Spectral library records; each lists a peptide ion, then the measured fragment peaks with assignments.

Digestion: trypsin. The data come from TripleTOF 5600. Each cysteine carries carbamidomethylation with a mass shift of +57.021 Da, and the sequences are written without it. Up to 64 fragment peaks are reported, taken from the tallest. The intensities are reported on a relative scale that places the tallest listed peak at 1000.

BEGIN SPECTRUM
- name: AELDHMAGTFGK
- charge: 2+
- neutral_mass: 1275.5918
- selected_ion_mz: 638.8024
110.072	518 immonium H
120.081	336 immonium F
129.103	484 y1-H2O
147.116	141
155.085	131
173.090	280 a2
186.126	164 y2-H2O
201.088	388 b2
204.132	596 y2
221.132	115
225.104	189
235.086	115
241.107	148
249.116	115
253.095	312 internal DH
260.137	139
269.111	164
293.129	156
322.135	271
351.204	394 y3
366.176	427 internal LDH
384.136	255 internal DHM
406.204	188
424.714	303 y8++
429.207	115
452.268	139
477.210	139
480.210	156
509.272	341 y5
523.225	197
548.242	131 b5-H2O
562.297	123 y6-H2O
566.265	451 b5
571.607	139
580.308	918 y6
594.277	197 y11-H2O++
595.231	205
603.289	180 y11++
608.241	139
621.299	239
629.790	198 prec-H2O++
669.307	149 a6
679.283	241 b6-H2O
693.322	164
697.304	517 b6
698.280	123
709.295	139
711.352	1000 y7
768.335	508 b7
825.345	271 b8
848.399	929 y8
855.380	123
856.902	148
898.409	164 a9
908.409	378 b9-H2O
926.403	443 b9
945.412	197 y9-H2O
963.424	763 y9
1055.475	180 b10-H2O
1073.425	124
1073.500	157
1075.516	687
1130.512	182 b11
1148.506	180
END SPECTRUM
Estimated confidence: secure, 99%

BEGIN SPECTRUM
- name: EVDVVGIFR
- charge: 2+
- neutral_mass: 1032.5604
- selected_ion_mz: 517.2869
110.072	90
112.090	57
120.080	97 immonium F
136.074	47
138.092	54
152.069	57
158.094	57 y1-NH3
175.120	158 y1
183.111	169
187.107	140 internal VD-CO
201.123	190 a2
211.105	118 b2-H2O
215.100	104 internal VD
233.104	65
242.200	86
261.077	54
270.196	55
284.160	68
305.158	230 y2-NH3
322.186	101 y2
326.137	147 b3-H2O
344.160	58
355.282	104
371.187	75
379.196	54
383.277	251
397.210	212
425.201	166 b4-H2O
441.185	54
443.226	65
478.256	58
484.286	47
489.268	47
492.289	870 y4
499.212	68
524.268	57 b5-H2O
549.362	43
567.356	53
574.332	50 y5-NH3
581.265	37
591.364	1000 y5
592.339	32
602.349	32
690.428	253 y6
763.406	32
788.404	22
805.453	895 y7
806.437	22
848.458	32
849.493	32
883.396	32
904.508	43 y8
924.406	32
981.477	22
1175.669	11
1324.578	11
1386.746	11
1459.721	11
1461.823	11
1466.744	11
1589.645	11
END SPECTRUM
Estimated confidence: secure, 99%